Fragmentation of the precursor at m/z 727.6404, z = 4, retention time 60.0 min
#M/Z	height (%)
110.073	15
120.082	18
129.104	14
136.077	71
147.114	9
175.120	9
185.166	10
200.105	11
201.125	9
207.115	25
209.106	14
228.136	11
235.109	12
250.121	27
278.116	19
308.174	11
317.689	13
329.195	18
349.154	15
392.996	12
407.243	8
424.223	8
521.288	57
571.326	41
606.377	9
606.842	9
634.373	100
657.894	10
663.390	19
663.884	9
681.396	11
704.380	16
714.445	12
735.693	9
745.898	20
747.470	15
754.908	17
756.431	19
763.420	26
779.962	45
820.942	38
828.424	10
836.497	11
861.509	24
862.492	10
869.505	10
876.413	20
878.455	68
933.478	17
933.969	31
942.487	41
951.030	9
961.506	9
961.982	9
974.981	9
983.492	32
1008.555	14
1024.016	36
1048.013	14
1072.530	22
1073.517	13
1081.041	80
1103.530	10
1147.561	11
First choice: HAVVNLINYQDDAELATRAIPELTKL
Assignment confidence: 90%
Modified residues: none
Chemical formula: C129H211N35O41
Precursor error: -6.1 ppm
Bonds covered: 6 of 25
Protein match: Catenin beta-1 (CTNNB1, P35222)
Protein positions: 134-159
Organism: Homo sapiens
Neutral mass: 2906.532 Da
Residues the ladder does not order: H1-A2, I7-N8, Y9-L26
What each peak is: 634.37 = b6 | 136.08 = Imm-Y | 521.29 = b5 | 861.51 = b8 | 329.20 = ATR internal | 110.07 = Imm-H | 209.11 = b2 | 317.69 = b6²⁺ | 308.17 = b3 | 606.38 = a6 | 407.24 = b4

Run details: The material is from Homo sapiens. Precursors were fragmented using HCD.